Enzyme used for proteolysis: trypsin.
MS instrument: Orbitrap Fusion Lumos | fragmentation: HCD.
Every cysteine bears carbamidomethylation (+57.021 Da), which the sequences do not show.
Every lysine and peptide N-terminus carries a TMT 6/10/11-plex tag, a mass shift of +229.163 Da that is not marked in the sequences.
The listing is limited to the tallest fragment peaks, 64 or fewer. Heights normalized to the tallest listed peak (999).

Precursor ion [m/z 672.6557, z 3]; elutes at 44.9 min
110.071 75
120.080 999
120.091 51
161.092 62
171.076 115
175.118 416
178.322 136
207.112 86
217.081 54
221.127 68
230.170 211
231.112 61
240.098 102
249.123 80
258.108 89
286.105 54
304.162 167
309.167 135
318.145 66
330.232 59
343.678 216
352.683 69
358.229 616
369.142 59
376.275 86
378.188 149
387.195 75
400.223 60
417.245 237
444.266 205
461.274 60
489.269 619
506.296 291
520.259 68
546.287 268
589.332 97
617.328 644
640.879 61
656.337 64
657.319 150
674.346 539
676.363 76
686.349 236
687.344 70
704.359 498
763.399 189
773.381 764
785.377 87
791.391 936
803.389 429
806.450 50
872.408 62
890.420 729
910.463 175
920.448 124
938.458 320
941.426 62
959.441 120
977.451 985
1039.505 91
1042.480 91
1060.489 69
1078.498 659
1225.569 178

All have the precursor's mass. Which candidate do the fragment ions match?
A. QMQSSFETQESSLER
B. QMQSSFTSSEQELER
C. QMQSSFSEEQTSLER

Option B.

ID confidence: 99%
Fragment matches:
120.080,immonium F
977.451,y8
791.391,b5
773.381,b5-H2O
890.420,y7
1078.498,y9
617.328,b3
489.269,b2
358.229,b1
674.346,y5
704.359,b4
803.389,y6
175.118,y1
938.458,b6
546.287,y4
417.245,y3
686.349,b4-H2O
230.170,intact tag
763.399,a5
1225.569,y10
910.463,a6
304.162,y2
657.319,y5-NH3
920.448,b6-H2O
959.441,y8-H2O
240.098,internal EQ-H2O
589.332,a3
1039.505,b7
258.108,internal EQ
785.377,y6-H2O
249.123,internal FT
676.363,a4
1060.489,y9-H2O
221.127,internal FT-CO
656.337,y5-H2O
872.408,y7-H2O
231.112,internal FT-H2O
461.274,a2
400.223,y3-NH3
330.232,a1
217.081,internal SE